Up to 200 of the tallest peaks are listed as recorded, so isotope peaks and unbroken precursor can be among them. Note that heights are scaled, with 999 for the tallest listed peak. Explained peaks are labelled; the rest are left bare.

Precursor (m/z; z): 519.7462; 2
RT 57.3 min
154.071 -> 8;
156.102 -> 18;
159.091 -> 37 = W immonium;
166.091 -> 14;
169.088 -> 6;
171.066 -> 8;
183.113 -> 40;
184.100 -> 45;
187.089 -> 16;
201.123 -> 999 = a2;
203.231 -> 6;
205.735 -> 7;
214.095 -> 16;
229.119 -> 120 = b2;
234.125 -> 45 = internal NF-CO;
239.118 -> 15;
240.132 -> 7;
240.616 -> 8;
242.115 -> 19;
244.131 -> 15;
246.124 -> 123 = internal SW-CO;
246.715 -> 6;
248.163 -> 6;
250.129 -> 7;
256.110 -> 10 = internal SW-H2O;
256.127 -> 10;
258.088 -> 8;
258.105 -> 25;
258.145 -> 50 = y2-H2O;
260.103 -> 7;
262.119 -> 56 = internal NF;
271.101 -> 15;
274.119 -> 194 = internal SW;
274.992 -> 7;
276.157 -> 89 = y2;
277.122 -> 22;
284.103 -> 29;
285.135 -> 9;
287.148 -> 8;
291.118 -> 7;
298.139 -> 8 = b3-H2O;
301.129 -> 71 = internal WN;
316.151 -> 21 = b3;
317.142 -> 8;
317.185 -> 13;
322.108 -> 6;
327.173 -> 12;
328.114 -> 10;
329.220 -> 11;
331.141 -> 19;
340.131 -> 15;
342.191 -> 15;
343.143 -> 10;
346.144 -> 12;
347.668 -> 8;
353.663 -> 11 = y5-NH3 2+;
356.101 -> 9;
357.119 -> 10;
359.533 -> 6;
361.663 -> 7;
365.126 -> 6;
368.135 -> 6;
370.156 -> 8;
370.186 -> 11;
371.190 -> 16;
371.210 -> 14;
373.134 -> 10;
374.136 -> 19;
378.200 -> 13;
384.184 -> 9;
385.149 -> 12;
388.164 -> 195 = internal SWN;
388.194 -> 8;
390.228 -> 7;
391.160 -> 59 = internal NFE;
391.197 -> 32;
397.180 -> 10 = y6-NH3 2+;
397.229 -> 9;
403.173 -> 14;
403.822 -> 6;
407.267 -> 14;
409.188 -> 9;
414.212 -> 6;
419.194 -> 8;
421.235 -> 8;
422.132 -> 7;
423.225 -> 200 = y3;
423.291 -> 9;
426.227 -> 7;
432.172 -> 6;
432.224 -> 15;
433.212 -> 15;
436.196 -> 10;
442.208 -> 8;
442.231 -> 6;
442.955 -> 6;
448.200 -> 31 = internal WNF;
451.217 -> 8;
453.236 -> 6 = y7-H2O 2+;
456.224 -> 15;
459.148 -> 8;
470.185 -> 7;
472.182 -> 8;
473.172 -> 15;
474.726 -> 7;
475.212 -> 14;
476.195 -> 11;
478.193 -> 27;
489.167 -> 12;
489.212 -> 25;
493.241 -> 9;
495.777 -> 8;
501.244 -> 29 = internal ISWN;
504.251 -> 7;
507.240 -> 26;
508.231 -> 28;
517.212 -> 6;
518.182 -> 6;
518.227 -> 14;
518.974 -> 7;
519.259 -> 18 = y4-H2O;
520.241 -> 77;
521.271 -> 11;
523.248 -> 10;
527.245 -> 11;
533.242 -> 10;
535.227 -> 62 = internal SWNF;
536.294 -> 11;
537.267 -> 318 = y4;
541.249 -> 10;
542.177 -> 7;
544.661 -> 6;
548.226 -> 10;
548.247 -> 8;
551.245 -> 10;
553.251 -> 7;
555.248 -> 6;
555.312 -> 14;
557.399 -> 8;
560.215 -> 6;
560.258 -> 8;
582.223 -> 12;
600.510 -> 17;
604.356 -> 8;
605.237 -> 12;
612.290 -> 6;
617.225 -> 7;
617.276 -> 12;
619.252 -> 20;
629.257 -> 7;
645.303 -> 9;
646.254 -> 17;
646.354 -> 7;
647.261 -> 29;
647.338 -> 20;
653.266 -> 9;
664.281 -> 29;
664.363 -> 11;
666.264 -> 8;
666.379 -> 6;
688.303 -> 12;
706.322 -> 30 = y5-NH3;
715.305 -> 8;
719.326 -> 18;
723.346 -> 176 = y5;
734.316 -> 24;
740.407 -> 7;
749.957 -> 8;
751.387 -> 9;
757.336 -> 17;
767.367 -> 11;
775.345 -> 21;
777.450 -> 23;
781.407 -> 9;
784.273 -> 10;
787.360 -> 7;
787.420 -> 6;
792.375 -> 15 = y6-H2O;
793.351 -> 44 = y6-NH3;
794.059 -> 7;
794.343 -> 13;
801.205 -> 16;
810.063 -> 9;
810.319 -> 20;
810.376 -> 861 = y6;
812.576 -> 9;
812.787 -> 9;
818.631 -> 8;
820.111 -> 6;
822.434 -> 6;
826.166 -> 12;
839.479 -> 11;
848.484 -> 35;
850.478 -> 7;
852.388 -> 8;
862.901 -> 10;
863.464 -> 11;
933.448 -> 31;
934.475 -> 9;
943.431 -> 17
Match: DISWNFEK
Certainty: 98%
Alternative assignments: none found
Modifications: none
Share of listed intensity explained: 65%
Bonds covered: 5 of 7
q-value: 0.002
Taxon: Rattus norvegicus

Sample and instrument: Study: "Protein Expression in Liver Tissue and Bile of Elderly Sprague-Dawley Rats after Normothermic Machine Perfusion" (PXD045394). Source species: Rattus norvegicus. The sample: strain: Sprague-Dawley; material: liver tissue. Digested with trypsin. Source instrument: impact II.